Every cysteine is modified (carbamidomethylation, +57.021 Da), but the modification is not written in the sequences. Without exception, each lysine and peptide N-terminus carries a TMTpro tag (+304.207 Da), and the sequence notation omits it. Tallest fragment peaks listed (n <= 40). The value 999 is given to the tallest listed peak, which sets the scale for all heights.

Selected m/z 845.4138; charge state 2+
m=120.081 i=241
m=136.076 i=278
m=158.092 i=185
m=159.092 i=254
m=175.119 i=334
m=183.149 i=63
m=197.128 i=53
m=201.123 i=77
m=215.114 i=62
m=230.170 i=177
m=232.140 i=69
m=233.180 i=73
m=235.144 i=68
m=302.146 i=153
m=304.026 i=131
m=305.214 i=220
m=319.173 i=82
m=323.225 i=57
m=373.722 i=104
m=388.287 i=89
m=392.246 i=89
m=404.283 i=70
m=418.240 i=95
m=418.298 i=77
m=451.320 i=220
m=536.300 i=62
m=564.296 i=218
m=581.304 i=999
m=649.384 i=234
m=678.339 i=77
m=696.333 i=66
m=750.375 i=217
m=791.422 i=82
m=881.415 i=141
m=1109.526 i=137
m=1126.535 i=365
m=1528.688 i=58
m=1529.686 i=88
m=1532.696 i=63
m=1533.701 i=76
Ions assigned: 175.119 (y1 +R); 232.140 (y2 +G); 319.173 (y3 +S); 418.240 (y4 +V); 581.304 (y5 +Y); 696.333 (y6 +D); 1126.535 (y9 +WMI); 392.246 (b1 +S); 564.296 (b3 +GD); 750.375 (b4 +W); 881.415 (b5 +M); 1109.526 (b7 +ID); 158.092 (y1-NH3); 215.114 (y2-NH3); 302.146 (y3-NH3); 536.300 (a3); 136.076 (Imm-Y); 159.092 (Imm-W); 305.214 (cleaved tag)
Assignment: SGDWMIDYVSGR
P(correct): 0.99
Mods: only the fixed ones
Calculated mass: 1688.8153 Da
Mass error: -1.3 ppm
Protein match: Glycogen debranching enzyme (Agl, A6HVA9)
Protein positions: 962-973
Organism: Rattus norvegicus
Precursor neutral mass: 1688.813 Da

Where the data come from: Species of origin: Rattus norvegicus. Sample conditions: strain: Wistar (RjHan:WI), male; material: liver; fraction: 2. Cleavage enzyme: trypsin. Instrument used: Q Exactive HF. Fragmentation used: HCD.